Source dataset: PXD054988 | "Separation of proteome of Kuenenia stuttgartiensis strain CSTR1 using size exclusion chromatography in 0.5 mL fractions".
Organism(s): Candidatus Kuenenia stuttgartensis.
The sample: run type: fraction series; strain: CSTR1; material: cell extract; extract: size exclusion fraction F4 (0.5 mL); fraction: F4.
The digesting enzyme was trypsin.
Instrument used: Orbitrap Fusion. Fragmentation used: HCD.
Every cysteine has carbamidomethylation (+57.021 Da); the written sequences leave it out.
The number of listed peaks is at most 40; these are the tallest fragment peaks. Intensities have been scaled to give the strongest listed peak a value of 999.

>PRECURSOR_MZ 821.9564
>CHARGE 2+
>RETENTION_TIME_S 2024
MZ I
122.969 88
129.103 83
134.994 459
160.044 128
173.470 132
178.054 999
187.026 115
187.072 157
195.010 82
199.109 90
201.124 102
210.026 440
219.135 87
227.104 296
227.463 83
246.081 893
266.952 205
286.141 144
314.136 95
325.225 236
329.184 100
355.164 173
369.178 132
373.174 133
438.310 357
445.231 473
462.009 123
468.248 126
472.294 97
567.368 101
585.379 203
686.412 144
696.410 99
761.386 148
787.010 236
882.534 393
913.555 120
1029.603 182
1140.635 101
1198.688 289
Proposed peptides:
1) DAVSLQFPVKIPESL, 0.99
Chemical formula: C76H123N17O23
Mass error: +0.3 ppm
Intensity explained: 41%
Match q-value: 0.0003
Cleavage: one end was not made by the enzyme
Explained peaks:
187.07: b2
201.12: y2-18
219.14: y2
286.14: b3
314.14: int. PES
325.23: int. PVK
329.18: int. SLQ
355.16: b4-18
373.17: b4
438.31: int. PVKI
445.23: y4
468.25: b5-18
472.29: int. FPVK
686.41: y6
761.39: b7
882.53: y8
1029.60: y9
1140.64: y10-17
1198.69: b11